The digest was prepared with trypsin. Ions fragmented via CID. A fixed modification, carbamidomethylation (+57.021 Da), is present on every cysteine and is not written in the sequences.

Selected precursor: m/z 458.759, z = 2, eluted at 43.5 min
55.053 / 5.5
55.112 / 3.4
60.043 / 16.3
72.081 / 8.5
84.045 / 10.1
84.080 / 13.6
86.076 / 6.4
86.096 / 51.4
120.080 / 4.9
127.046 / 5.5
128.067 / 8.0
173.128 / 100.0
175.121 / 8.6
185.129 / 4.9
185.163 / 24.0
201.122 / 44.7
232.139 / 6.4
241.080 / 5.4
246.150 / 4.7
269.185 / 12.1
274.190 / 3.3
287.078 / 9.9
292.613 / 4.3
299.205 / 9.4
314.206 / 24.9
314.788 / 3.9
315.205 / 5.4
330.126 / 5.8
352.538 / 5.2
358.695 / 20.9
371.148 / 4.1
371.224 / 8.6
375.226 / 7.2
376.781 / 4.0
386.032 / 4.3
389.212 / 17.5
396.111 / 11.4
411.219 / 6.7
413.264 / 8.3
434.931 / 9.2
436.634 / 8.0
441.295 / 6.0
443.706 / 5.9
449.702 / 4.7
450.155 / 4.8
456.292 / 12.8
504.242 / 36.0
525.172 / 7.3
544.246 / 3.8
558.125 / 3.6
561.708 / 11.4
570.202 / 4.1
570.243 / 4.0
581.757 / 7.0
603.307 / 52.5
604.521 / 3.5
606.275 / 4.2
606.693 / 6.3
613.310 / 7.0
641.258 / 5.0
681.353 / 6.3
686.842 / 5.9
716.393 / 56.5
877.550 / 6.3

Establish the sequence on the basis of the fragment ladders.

Converting the precursor at m/z 458.759 (2+) to neutral mass gives 915.503 Da.

Here is the y series, read from the C-terminus and starting from water plus a proton (19.018):
y1 175.121: +156.103 = R
y2 274.190: +99.069 = V
y3 389.212: +115.022 = D
y4 504.242: +115.030 = maybe D
y5 603.307: +99.065 = V
y6 716.393: +113.086 = L/I
Between the last y ion and the whole peptide (MH+): 200.12 = a gap that fits L/I + S, or T + V (order open)

In the b series, reading runs from the N-terminus and begins at a proton (1.007):
b2 201.122: +200.115 = a gap that fits L/I + S, or T + V (order open)
b3 314.206: +113.084 = L/I

These steps get as far as {200.115}LV{115.030}DVR, leaving the gaps open. Leu and Ile weigh the same, so both are written L.

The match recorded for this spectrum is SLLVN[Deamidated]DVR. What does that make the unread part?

Gap 200.115 -> SL (200.116)
Gap 115.030 -> N[Deamidated] (115.027)
Peptide mass: 915.503 Da (calculated).

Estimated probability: 0.99
Marked peaks:
175.121  y1
274.190  y2
389.212  y3
504.242  y4
603.307  y5
716.393  y6
358.695  y6(2+)
201.122  b2
314.206  b3
60.043  a1
173.128  a2
330.126  int VN[Deamidated]D
72.081  Imm-V
86.096  Imm-L/I